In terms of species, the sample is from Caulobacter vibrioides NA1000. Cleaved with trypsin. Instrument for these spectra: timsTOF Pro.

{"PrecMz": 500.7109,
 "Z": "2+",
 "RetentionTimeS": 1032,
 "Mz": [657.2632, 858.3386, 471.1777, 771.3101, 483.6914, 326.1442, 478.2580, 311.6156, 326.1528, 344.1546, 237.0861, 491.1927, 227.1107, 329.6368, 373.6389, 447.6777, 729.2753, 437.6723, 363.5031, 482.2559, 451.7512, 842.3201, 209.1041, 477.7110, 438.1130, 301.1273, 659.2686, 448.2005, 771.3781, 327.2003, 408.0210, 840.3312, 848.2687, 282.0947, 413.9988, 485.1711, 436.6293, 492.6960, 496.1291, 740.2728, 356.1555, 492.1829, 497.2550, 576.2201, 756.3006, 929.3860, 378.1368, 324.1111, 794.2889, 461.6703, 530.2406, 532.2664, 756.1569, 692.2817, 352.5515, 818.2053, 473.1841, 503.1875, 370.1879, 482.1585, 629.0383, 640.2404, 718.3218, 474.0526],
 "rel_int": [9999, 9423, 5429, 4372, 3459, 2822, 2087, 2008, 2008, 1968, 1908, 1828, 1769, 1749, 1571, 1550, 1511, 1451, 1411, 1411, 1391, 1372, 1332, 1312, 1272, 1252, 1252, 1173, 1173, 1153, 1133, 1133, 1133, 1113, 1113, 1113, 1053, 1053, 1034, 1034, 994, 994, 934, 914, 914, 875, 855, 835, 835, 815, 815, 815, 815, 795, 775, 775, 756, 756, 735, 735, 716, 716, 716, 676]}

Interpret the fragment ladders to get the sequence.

The precursor ion (m/z 500.7109, charge 2+) has a neutral mass of 999.407 Da.

Start at 19.018 (water plus a proton) and follow the y series from the C-terminus:
y2 227.1107: +208.0929 = possibly A + H (order not shown)
y3 356.1555: +129.0448 = E
y4 471.1777: +115.0222 = D
y5 657.2632: +186.0855 = W
y6 771.3101: +114.0469 = N
y7 858.3386: +87.0285 = S
y8 929.3860: +71.0474 = A
Subtract the last y ion from the whole peptide (MH+): 71.03 = A

b series read N-terminus first; origin at a proton (1.007):
b ion 344.1546: +343.1473 = a stretch of undetermined residues
b ion 530.2406: +186.0860 = W

These steps get as far as AASNWDE{208.0929}, leaving the gaps open.

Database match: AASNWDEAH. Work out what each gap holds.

208.0929 Da is AH, whose residues add up to 208.096.
Calculated mass 999.405 Da; observed 999.407 Da.

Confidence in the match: 99%
Ions assigned: y5 657.2632, y7 858.3386, y4 471.1777, y6 771.3101, b4-H2O 326.1442, b4 344.1546, y2 227.1107, y2-H2O 209.1041, y7-H2O 840.3312, y3 356.1555, b7-H2O 756.3006, y8 929.3860, b5 530.2406, int. SNWD 503.1875